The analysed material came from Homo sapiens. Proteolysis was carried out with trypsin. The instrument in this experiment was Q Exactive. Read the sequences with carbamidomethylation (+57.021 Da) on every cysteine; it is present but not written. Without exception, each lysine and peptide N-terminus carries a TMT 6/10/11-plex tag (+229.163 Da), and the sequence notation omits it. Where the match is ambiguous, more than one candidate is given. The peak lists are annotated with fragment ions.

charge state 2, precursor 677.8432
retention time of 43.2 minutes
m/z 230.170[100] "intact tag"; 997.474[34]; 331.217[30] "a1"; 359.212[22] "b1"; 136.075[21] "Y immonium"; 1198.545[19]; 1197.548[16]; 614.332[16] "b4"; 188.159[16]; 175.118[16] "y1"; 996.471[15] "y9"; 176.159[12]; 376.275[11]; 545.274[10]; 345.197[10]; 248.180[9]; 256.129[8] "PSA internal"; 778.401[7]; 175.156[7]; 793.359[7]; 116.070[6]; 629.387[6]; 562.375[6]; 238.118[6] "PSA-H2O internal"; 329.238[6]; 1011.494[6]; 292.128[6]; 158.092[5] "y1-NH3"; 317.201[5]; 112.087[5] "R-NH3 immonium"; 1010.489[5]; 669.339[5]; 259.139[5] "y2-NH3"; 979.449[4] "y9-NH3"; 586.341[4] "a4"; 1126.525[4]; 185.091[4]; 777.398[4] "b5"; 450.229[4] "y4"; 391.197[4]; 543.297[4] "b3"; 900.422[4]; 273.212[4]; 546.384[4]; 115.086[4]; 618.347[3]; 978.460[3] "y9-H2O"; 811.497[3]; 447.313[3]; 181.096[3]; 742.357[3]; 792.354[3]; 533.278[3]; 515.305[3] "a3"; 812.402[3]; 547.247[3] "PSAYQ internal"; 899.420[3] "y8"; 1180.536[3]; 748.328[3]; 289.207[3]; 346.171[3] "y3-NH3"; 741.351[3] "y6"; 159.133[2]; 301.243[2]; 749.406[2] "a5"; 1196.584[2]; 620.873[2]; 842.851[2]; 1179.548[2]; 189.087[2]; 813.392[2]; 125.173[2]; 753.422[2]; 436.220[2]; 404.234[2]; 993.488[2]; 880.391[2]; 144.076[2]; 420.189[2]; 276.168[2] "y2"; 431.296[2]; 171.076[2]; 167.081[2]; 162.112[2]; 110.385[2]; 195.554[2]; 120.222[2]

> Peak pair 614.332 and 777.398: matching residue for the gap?
The two peaks differ by 163.066; this matches tyrosine (Y), residue mass 163.063.

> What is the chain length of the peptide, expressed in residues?
The peptide is 10 residues long.

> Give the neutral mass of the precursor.
1353.672 Da, the result of (m/z minus 1.00728) times 2.

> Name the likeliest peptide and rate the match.
EPSAYQSSTR
Posterior probability: 0.99
Alternatives: none